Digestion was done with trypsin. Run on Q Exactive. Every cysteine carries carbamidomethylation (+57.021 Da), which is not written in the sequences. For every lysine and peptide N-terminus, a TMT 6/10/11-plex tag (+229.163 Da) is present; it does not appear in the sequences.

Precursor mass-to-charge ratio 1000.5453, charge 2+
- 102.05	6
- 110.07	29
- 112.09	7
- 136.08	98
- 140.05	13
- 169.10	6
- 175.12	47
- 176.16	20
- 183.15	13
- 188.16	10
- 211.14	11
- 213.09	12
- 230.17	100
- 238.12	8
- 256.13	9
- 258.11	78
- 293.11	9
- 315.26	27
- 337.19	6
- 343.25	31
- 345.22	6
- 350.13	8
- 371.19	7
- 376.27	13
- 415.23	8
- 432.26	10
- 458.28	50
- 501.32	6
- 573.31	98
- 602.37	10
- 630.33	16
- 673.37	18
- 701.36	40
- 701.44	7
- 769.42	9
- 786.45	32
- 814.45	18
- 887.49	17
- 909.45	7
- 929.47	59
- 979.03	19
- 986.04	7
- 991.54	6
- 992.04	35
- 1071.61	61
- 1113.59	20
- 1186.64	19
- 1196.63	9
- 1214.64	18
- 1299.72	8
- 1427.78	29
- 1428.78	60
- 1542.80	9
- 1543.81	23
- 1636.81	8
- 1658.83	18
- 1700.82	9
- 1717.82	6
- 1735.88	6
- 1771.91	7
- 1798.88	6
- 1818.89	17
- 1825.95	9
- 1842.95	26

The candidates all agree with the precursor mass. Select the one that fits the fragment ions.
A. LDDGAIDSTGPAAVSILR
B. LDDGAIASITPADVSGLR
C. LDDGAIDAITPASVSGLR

C fits best. b and y ion matches: 14 for A, 14 for B and 19 for C.

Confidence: firm, 99%
Fragment matches:
m/z 112.09: immonium R-NH3
m/z 169.10: internal-PA
m/z 175.12: y1
m/z 230.17: intact tag
m/z 238.12: internal-PAS-H2O
m/z 256.13: internal-PAS
m/z 315.26: a1
m/z 343.25: b1
m/z 345.22: y3
m/z 371.19: internal-AIDA
m/z 415.23: y4-NH3
m/z 432.26: y4
m/z 458.28: b2
m/z 573.31: b3
m/z 630.33: b4
m/z 673.37: a5
m/z 701.36: b5
m/z 769.42: y8-NH3
m/z 786.45: y8
m/z 814.45: b6
m/z 887.49: y9
m/z 929.47: b7
m/z 991.54: precursor-H2O^2
m/z 1071.61: y11
m/z 1113.59: b9
m/z 1186.64: y12
m/z 1196.63: b10-H2O
m/z 1214.64: b10
m/z 1299.72: y13
m/z 1427.78: y15
m/z 1542.80: y16